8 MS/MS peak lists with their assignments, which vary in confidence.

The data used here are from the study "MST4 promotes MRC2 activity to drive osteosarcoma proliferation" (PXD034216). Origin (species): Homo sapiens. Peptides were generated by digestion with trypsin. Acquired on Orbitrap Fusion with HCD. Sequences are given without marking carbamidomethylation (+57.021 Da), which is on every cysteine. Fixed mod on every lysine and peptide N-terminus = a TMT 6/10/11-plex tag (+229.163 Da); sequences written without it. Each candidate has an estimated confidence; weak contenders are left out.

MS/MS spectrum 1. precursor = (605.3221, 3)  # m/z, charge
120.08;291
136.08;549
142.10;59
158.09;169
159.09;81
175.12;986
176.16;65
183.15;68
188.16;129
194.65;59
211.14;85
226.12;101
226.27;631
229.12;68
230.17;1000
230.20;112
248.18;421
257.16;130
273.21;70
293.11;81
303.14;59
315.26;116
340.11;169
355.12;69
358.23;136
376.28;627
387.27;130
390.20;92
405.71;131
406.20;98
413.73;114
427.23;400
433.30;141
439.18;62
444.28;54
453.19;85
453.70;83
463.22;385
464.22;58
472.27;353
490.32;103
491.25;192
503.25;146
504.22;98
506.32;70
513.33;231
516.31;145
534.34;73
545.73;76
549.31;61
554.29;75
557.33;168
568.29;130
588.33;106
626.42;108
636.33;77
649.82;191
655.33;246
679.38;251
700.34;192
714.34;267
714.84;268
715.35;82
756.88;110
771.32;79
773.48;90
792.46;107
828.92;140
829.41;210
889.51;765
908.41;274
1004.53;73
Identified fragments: 175.12 (y1), 387.27 (y3), 516.31 (y4), 679.38 (y5), 792.46 (y6), 889.51 (y7), 1004.53 (y8), 390.20 (b1), 491.25 (b2), 405.71 (b4++), 463.22 (b5++), 568.29 (b7++), 649.82 (b8++), 714.34 (b9++), 158.09 (y1-NH3), 257.16 (y2-NH3), 908.41 (b5-NH3), 503.25 (int. PLYE), 136.08 (imm Y), 230.17 (whole tag), 714.84 (b9++ M+1)
ID: CTYRDPLYEIVR (99%)

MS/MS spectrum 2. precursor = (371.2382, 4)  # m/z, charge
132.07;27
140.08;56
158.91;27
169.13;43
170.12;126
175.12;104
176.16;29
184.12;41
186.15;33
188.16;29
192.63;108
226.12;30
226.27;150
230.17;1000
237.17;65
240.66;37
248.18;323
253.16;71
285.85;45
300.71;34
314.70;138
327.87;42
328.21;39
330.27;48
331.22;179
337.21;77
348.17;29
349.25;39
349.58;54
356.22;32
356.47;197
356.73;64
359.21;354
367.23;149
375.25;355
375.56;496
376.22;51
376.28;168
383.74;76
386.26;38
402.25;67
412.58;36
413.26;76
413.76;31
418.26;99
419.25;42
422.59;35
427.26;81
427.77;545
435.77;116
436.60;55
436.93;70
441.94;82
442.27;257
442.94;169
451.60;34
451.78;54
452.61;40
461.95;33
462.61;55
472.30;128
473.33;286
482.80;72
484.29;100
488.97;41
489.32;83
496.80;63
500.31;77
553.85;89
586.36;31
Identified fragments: 473.33 (y2), 237.17 (y2++), 253.16 (y4+++), 427.77 (y5++), 375.25 (y7+++), 359.21 (b1), 472.30 (b2), 314.70 (b3++), 427.26 (b5++), 337.21 (b6+++), 419.25 (y5-NH3++), 553.85 (y7-NH3++), 496.80 (b6-NH3++), 331.22 (a1), 230.17 (whole tag)
ID: ELRPQRPK (99%)

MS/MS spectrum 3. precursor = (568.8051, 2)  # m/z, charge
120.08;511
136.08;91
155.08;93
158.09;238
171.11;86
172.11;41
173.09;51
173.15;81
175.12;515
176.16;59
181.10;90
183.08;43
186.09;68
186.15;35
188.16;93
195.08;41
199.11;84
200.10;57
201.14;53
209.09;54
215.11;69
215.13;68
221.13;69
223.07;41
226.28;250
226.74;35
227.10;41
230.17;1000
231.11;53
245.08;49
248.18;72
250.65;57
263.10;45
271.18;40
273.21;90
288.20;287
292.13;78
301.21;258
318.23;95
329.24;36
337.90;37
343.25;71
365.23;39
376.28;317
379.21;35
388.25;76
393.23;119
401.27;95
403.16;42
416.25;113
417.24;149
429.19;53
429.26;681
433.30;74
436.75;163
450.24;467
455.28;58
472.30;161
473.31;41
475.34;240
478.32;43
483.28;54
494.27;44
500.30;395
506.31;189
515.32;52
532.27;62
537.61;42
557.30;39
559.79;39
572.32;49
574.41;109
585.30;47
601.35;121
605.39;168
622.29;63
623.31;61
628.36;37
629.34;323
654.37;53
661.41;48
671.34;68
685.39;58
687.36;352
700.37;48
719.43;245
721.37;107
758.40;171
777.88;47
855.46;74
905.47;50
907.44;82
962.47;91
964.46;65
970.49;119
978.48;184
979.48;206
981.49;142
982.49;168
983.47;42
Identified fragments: 175.12 (y1), 379.21 (y3), 450.24 (y4), 622.29 (y6), 721.37 (y7), 416.25 (b1), 515.32 (b2), 687.36 (b4), 758.40 (b5), 905.47 (b6), 158.09 (y1-NH3), 215.11 (y2-NH3), 388.25 (a1), 559.79 (precursor-H2O++), 120.08 (imm F), 230.17 (whole tag)
ID: WVGDAFGR (99%)

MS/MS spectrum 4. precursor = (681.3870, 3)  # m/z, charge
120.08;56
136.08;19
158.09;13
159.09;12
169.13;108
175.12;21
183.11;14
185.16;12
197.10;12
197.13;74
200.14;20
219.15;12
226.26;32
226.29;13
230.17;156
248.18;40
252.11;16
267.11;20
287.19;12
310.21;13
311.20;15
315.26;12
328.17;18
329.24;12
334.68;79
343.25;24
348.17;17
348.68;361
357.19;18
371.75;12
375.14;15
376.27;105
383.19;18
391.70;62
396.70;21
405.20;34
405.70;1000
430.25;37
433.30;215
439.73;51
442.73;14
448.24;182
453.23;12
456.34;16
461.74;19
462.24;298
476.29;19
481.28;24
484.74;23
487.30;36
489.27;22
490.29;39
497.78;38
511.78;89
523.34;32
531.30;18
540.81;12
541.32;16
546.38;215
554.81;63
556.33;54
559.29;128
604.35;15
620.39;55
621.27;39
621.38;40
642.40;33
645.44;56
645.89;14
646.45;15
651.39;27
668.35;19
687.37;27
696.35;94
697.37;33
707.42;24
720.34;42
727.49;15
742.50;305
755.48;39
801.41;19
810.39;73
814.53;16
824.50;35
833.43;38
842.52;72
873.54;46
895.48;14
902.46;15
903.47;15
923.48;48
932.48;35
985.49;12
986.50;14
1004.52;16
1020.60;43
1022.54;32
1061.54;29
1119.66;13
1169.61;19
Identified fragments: 376.27 (y1), 433.30 (y2), 546.38 (y3), 742.50 (y5), 371.75 (y5++), 873.54 (y6), 1020.60 (y7), 430.25 (b2), 559.29 (b3), 696.35 (b4), 348.68 (b4++), 810.39 (b5), 405.70 (b5++), 923.48 (b6), 462.24 (b6++), 1022.54 (b7), 511.78 (b7++), 1169.61 (b8), 396.70 (b5-H2O++), 531.30 (a3), 668.35 (a4), 895.48 (a6), 169.13 (int. PV-CO), 197.13 (int. PV), 252.11 (int. HN), 267.11 (int. EH), 310.21 (int. PVI), 328.17 (int. MPV), 120.08 (imm F), 230.17 (whole tag)
ID: AEEHNIVFMPVIGK (99%)

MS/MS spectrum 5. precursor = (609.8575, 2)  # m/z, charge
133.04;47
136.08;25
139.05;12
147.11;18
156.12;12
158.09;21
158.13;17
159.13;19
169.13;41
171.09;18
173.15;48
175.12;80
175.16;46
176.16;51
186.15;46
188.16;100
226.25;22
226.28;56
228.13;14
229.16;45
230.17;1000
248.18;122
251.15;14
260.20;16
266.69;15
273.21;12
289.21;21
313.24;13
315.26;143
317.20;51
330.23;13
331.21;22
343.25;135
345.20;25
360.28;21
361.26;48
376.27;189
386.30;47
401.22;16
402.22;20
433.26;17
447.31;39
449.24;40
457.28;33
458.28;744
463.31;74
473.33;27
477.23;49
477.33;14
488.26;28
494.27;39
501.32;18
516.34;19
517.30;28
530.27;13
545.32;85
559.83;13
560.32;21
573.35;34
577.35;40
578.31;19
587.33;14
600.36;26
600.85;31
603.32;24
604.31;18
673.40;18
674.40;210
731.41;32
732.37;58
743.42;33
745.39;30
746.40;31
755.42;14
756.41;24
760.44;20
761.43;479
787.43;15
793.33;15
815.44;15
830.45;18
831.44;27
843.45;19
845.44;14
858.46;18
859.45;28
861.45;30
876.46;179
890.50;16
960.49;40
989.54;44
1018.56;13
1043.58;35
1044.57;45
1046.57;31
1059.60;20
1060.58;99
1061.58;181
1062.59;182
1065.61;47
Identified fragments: 376.27 (y1), 463.31 (y2), 674.40 (y4), 761.43 (y5), 876.46 (y6), 343.25 (b1), 458.28 (b2), 545.32 (b3), 756.41 (b5), 743.42 (y5-H2O), 858.46 (y6-H2O), 315.26 (a1), 600.85 (precursor-H2O++), 230.17 (whole tag)
ID: LDSNPSK (45%) / LDSPNSK (45%)

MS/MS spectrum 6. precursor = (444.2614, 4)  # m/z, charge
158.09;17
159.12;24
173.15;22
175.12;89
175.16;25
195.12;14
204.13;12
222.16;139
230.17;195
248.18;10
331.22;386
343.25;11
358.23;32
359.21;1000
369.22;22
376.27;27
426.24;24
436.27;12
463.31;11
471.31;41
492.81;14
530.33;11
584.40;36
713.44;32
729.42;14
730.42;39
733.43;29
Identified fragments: 175.12 (y1), 436.27 (b6++), 492.81 (b7++), 158.09 (y1-NH3), 230.17 (whole tag)
ID: RTVEGVLIVHEHR (90%)

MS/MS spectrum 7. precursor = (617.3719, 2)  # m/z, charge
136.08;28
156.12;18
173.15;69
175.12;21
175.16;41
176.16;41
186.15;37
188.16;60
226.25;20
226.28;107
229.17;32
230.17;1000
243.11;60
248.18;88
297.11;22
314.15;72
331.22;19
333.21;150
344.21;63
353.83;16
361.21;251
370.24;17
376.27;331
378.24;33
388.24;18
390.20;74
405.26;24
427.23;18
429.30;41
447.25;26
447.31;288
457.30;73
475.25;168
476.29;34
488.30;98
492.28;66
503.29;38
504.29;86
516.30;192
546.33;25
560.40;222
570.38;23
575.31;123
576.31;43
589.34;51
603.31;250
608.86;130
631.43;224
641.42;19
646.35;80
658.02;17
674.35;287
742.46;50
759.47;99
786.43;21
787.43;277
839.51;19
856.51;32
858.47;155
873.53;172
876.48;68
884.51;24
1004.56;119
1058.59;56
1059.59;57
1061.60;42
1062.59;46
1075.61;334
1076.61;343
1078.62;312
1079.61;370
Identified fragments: 376.27 (y1), 447.31 (y2), 560.40 (y3), 631.43 (y4), 873.53 (y6), 361.21 (b1), 475.25 (b2), 603.31 (b3), 674.35 (b4), 787.43 (b5), 858.47 (b6), 429.30 (y2-H2O), 742.46 (y5-NH3), 856.51 (y6-NH3), 333.21 (a1), 447.25 (a2), 575.31 (a3), 646.35 (a4), 608.86 (precursor-NH3++), 314.15 (int. NQA), 427.23 (int. NQAL), 230.17 (whole tag)
ID: MNQALAK (99%)

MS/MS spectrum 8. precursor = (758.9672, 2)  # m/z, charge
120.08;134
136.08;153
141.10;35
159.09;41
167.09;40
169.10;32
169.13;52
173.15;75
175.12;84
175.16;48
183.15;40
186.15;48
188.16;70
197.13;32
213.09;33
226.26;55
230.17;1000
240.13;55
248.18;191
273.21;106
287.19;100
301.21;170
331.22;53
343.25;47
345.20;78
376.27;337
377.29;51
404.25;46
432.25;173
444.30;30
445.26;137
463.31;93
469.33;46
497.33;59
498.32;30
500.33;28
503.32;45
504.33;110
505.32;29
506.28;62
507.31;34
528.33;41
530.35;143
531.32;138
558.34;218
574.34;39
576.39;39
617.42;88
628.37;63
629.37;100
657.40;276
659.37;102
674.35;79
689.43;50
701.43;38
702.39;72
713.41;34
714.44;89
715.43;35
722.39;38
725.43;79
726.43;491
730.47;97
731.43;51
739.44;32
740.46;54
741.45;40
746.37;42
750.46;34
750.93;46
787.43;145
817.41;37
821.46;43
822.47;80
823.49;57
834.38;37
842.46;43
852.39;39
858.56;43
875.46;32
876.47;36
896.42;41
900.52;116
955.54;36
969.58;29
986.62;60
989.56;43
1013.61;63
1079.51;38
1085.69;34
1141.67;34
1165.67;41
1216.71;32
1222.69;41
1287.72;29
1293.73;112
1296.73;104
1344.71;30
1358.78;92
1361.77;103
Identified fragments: 376.27 (y1), 504.33 (y2), 617.42 (y3), 858.56 (y5), 986.62 (y6), 1085.69 (y7), 1216.71 (y8), 301.21 (b1), 432.25 (b2), 531.32 (b3), 659.37 (b4), 787.43 (b5), 900.52 (b6), 1013.61 (b7), 1141.67 (b8), 969.58 (y6-NH3), 273.21 (a1), 404.25 (a2), 503.32 (a3), 750.46 (precursor-NH3++), 230.17 (whole tag)
ID: AMVQQLLQK (99%)